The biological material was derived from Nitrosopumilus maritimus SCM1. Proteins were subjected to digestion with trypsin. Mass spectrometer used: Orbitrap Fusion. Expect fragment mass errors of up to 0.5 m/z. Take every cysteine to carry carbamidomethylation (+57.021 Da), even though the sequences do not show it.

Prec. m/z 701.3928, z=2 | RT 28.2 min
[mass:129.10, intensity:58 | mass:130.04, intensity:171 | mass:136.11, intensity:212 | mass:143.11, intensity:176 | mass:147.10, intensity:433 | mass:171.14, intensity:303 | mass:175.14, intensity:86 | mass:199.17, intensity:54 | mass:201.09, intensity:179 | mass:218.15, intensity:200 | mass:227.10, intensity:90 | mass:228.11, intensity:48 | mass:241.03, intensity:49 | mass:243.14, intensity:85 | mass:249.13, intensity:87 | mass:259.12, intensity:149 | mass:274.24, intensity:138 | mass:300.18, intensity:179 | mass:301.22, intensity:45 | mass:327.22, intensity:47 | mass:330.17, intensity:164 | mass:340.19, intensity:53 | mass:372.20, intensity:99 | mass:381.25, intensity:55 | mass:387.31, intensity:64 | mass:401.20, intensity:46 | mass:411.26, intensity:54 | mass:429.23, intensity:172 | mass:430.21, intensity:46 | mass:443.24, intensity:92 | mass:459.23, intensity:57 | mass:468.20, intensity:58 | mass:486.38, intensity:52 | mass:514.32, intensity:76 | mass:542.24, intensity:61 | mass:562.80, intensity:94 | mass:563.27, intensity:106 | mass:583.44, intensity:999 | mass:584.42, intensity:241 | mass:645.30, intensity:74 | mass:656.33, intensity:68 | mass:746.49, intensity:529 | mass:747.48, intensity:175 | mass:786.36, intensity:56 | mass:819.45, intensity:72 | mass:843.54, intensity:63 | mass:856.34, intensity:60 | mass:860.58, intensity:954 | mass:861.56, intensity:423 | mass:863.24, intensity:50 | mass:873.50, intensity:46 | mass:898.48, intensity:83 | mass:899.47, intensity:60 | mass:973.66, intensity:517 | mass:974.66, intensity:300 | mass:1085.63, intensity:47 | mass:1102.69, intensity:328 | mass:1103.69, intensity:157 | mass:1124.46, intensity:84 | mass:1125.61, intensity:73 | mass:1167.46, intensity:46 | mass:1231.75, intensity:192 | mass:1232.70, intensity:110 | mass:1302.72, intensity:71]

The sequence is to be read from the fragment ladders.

The 2+ precursor ion, m/z 701.3928, has neutral mass 1400.771 Da.

Stepping through the y ions from the C-terminus, beginning from water plus a proton (19.018):
y1 175.14: +156.12 = R
y2 274.24: +99.10 = V
y3 387.31: +113.07 = L/I
y4 486.38: +99.07 = V
y5 583.44: +97.06 = P
y6 746.49: +163.05 = Y
y7 860.58: +114.09 = N
y8 973.66: +113.08 = L/I
y9 1102.69: +129.03 = E
y10 1231.75: +129.06 = E
y11 1302.72: +70.97 = A
Step from the last y ion to MH+: 99.06 = V

The b ions, taken from the N-terminus, build up from a proton (1.007):
b2 171.14: +170.13 = tentatively A + V, or G + L/I, order unknown
b3 300.18: +129.04 = E
b4 429.23: +129.05 = E
b5 542.24: +113.01 = L/I
b6 656.33: +114.09 = N
b7 819.45: +163.12 = Y

We match the spectrum to VAEELNYPVIVR, calculated mass 1400.766 Da. The masses do not tell L from I, so that choice is not read from the ladders.

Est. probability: 0.99
Marked peaks: 583.44 y5 | 860.58 y7 | 746.49 y6 | 973.66 y8 | 861.56 y7 13C | 1102.69 y9 | 171.14 b2 | 974.66 y8 13C | 584.42 y5 13C | 136.11 Imm-Y | 1231.75 y10 | 300.18 b3 | 143.11 a2 | 747.48 y6 13C | 429.23 b4 | 1103.69 y9 13C | 274.24 y2 | 1232.70 y10 13C | 175.14 y1 | 898.48 b8-H2O | 514.32 a5 | 819.45 b7 | 1302.72 y11 | 656.33 b6 | 387.31 y3 | 843.54 y7-NH3 | 542.24 b5 | 411.26 b4-H2O | 486.38 y4 | 1085.63 y9-NH3 | 401.20 a4 | 430.21 b4 13C